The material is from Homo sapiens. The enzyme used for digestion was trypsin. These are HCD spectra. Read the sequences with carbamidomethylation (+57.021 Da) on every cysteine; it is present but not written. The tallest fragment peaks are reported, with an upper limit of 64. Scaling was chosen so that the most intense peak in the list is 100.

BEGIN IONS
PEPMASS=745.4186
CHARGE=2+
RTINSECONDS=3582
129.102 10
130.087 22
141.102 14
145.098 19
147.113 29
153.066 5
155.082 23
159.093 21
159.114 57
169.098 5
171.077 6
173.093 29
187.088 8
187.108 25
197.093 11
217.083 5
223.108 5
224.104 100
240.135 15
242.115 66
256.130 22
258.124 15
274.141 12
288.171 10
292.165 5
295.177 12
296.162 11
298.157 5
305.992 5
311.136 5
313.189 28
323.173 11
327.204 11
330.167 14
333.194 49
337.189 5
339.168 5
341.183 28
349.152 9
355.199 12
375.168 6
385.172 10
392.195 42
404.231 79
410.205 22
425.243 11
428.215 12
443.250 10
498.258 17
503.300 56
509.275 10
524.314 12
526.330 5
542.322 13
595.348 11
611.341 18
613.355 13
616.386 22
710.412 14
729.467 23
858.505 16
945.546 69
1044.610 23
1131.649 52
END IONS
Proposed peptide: ATSVSVSEILVAWK [very strong]
Formula: C68H112N16O21
Matched intensity: 62%
Bonds covered: 11 of 13
Protein: Contactin-5 (CNTN5, O94779)
Species: Homo sapiens
Precursor neutral mass: 1488.823 Da
Stretches of unproven order: A1-T2, S3-V4
Labelled peaks:
404.23: y3+
945.55: y8+
242.12: b3-H2O+
159.11: internal SV-CO
503.30: y4+
1131.65: y10+
333.19: y2+
147.11: y1+
173.09: b2+
341.18: b4-H2O+
187.11: internal SV
1044.61: y9+
729.47: y6+
155.08: b2-H2O+
130.09: y1-NH3+
616.39: y5+
256.13: internal SVS-H2O
159.09: imm. W
145.10: a2+
858.51: y7+
258.12: internal AW
330.17: internal SEI
274.14: internal SVS
428.22: b5-H2O+
443.25: internal SEIL
129.10: y1-H2O+
217.08: internal SE
169.10: internal SV-H2O